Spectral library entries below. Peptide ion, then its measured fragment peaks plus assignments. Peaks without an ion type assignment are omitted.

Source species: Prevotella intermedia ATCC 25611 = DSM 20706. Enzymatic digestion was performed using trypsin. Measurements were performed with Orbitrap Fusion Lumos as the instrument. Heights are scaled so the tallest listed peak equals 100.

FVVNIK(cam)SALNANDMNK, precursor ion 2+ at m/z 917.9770
1. 120.080;19 "Imm-F"
2. 129.102;31 "y1-H2O+"
3. 147.112;19 "y1+"
4. 186.123;29 "internal-VN-CO"
5. 214.119;32 "internal-VN"
6. 219.149;64 "a2+"
7. 244.129;12 "y2-NH3+"
8. 247.144;100 "b2+"
9. 261.156;37 "y2+"
10. 299.208;9 "internal-IK(cam)"
11. 313.186;10 "internal-VVN"
12. 346.212;21 "b3+"
13. 375.168;7 "y3-NH3+"
14. 392.197;22 "y3+"
15. 432.262;10 "a4+"
16. 460.255;42 "b4+"
17. 507.221;16 "y4+"
18. 556.315;9 "b5-NH3+"
19. 573.339;10 "b5+"
20. 604.243;6 "y5-NH3+"
21. 621.266;20 "y5+"
22. 631.809;15 "y11++"
23. 688.354;8 "y12++"
24. 692.303;16 "y6+"
25. 722.383;10 "b13++"
26. 745.375;18 "y13++"
27. 789.319;8 "y7-NH3+"
28. 794.914;11 "y14++"
29. 806.344;32 "y7+"
30. 845.490;9 "b7+"
31. 909.467;9 "p-NH3++"
32. 990.468;30 "y9+"
33. 1029.616;8 "b9+"
34. 1060.472;9 "y10-NH3+"
35. 1077.498;85 "y10+"
36. 1245.598;12 "y11-NH3+"
37. 1262.616;67 "y11+"
38. 1375.693;16 "y12+"
39. 1489.741;16 "y13+"
40. 1490.740;18 "y13+ 13C"
Conf.: 0.90

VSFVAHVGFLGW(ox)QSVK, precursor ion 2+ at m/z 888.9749
1. 110.071;17 "Imm-H"
2. 120.080;31 "Imm-F"
3. 129.102;8 "y1-H2O+"
4. 130.086;7 "y1-NH3+"
5. 147.112;17 "y1+"
6. 159.113;6 "a2+"
7. 187.107;8 "b2+"
8. 209.103;14 "internal-AH"
9. 209.139;9 "internal-HV-CO"
10. 237.134;11 "internal-HV"
11. 246.181;10 "y2+"
12. 308.172;16 "internal-VAH"
13. 316.165;49 "b3-H2O+"
14. 333.213;20 "y3+"
15. 334.176;33 "b3+"
16. 405.213;17 "internal-SFVA"
17. 405.249;12 "a4+"
18. 433.245;13 "b4+"
19. 444.246;6 "y4-NH3+"
20. 461.272;10 "y4+"
21. 504.281;10 "b5+"
22. 613.346;30 "a6+"
23. 623.330;9 "b6-H2O+"
24. 637.338;22 "y11++"
25. 641.341;66 "b6+"
26. 645.336;71 "y5-H2O+"
27. 672.857;8 "y12++"
28. 702.357;8 "y6-H2O+"
29. 712.414;11 "a7+"
30. 720.367;26 "y6+"
31. 722.394;8 "y13++"
32. 740.409;44 "b7+"
33. 795.926;6 "y14++"
34. 797.430;15 "b8+"
35. 833.452;15 "y7+"
36. 839.441;6 "y15++"
37. 879.970;15 "p-H2O++"
38. 916.504;8 "a9+"
39. 944.498;19 "b9+"
40. 980.519;12 "y8+"
41. 1019.531;20 "y9-H2O+"
42. 1037.541;100 "y9+"
43. 1057.583;17 "b10+"
44. 1114.604;34 "b11+"
45. 1118.599;9 "y10-H2O+"
46. 1136.609;55 "y10+"
47. 1255.657;10 "y11-H2O+"
48. 1273.668;42 "y11+"
49. 1316.677;9 "b12+"
50. 1326.694;6 "y12-H2O+"
51. 1344.705;36 "y12+"
Conf.: 0.90